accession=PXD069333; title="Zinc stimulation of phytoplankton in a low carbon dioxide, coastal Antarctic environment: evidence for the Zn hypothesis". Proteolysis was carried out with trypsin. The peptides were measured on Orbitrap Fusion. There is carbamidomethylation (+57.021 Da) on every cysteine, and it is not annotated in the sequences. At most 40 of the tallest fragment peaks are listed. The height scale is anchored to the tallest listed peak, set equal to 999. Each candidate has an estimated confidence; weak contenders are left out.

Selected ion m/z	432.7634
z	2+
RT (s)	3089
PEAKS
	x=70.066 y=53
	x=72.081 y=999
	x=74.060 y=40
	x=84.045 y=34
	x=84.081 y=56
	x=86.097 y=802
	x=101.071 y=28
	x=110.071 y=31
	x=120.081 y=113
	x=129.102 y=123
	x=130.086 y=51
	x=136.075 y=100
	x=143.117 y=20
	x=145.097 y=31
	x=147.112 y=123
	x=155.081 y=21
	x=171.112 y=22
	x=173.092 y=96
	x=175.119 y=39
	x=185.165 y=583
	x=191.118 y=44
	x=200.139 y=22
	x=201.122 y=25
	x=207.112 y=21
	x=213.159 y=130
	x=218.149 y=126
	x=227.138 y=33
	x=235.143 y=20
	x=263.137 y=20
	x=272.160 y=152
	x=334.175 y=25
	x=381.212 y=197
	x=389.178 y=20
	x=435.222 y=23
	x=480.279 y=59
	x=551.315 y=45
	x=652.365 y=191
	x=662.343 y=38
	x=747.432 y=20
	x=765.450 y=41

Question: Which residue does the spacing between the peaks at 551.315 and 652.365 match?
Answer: Measured gap 101.050 versus residue mass 101.048: a match to threonine (T).

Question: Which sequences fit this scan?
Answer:
* VLTAVYAK 99%

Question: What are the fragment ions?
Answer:
- 72.081: imm(V)
- 74.060: imm(T)
- 84.081: imm(K-NH3)
- 86.097: imm(L/I)
- 129.102: y1-H2O
- 130.086: y1-NH3
- 136.075: imm(Y)
- 143.117: internal-AV-CO
- 145.097: internal-TA-CO
- 147.112: y1
- 155.081: internal-TA-H2O
- 171.112: internal-AV
- 173.092: internal-TA
- 185.165: a2
- 200.139: y2-H2O
- 201.122: y2-NH3
- 213.159: b2
- 218.149: y2
- 235.143: internal-VY-CO
- 263.137: internal-VY
- 272.160: internal-TAV
- 334.175: internal-AVY
- 381.212: y3
- 435.222: internal-TAVY
- 480.279: y4
- 551.315: y5
- 652.365: y6
- 747.432: y7-H2O
- 765.450: y7